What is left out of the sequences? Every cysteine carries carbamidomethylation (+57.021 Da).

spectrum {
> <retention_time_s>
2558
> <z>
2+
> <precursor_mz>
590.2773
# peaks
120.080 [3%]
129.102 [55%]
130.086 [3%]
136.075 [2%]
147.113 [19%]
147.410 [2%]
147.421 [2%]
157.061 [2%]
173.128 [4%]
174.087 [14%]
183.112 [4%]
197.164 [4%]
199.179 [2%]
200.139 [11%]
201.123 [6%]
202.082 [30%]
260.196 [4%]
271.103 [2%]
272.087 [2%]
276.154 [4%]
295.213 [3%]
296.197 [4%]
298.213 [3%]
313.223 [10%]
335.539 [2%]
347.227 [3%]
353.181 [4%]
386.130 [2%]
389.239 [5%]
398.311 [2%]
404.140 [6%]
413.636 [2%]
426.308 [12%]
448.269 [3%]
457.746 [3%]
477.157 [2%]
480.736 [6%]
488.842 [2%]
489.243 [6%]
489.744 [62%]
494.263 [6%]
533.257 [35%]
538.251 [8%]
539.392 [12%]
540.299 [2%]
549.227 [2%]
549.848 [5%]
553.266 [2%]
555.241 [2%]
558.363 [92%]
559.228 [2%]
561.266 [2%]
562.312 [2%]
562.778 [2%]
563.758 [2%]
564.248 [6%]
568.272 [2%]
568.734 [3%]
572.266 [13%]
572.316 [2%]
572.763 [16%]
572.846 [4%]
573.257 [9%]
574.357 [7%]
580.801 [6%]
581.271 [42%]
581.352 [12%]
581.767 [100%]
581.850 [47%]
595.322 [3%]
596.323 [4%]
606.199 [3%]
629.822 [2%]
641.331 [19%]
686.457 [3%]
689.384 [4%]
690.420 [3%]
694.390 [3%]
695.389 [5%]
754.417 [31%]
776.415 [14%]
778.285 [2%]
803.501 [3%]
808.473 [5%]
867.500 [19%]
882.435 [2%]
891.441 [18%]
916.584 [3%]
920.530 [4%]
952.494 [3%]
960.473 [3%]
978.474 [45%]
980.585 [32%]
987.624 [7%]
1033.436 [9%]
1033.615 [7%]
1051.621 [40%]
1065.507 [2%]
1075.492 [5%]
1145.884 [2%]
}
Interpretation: NSSDSDGKLEK
Conf.: confident, 99%
Modified residues: none
Calculated mass: 1178.5415 Da
Explained intensity: 46%
Bond coverage: 9 of 10
Precursor neutral mass: 1178.540 Da
Residues whose order the peaks leave open: G7-K8
Annotated peaks: 147.113 = y1, 276.154 = y2, 389.239 = y3, 574.357 = y5, 689.384 = y6, 776.415 = y7, 891.441 = y8, 978.474 = y9, 489.744 = y9^2, 1065.507 = y10, 533.257 = y10^2, 202.082 = b2, 404.140 = b4, 606.199 = b6, 1033.436 = b10, 129.102 = y1-H2O, 130.086 = y1-NH3, 480.736 = y9-H2O^2, 271.103 = b3-H2O, 272.087 = b3-NH3, 386.130 = b4-H2O, 174.087 = a2, 581.271 = p-H2O^2, 581.767 = p-NH3^2

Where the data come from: Conditions of this sample: run type: standard. Peptides were fragmented with HCD. Source: synthetic peptides.